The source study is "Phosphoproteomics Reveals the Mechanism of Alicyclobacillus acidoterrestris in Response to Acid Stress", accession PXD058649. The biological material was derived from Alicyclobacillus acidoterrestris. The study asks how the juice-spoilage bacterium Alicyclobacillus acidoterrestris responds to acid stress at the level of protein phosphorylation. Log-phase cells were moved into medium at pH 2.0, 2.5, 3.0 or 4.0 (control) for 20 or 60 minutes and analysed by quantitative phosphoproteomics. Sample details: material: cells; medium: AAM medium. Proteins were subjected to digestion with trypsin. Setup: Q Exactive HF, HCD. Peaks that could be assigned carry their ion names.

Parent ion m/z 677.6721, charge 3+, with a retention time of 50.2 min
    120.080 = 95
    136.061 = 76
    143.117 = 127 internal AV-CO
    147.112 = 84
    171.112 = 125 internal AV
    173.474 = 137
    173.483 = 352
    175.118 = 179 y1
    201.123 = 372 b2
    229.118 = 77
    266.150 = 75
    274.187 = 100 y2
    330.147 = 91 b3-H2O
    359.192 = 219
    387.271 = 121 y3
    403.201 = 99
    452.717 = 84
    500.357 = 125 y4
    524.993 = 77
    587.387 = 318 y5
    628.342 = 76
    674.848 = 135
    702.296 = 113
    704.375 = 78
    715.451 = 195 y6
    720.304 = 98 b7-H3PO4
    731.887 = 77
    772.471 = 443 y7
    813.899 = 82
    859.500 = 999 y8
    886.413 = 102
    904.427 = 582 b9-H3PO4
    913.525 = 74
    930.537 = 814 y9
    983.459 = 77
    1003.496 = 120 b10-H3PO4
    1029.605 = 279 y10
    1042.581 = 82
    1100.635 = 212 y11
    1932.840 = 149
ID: SIM(ox)GVM(ox)S(ph)LAVASGQSIIVR (confidence 75%); S(ph)IM(ox)GVM(ox)SLAVASGQSIIVR (confidence 25%)
Localization is not certain.
Protein's organism: Alicyclobacillus acidoterrestris
Observed mass: 2029.994 Da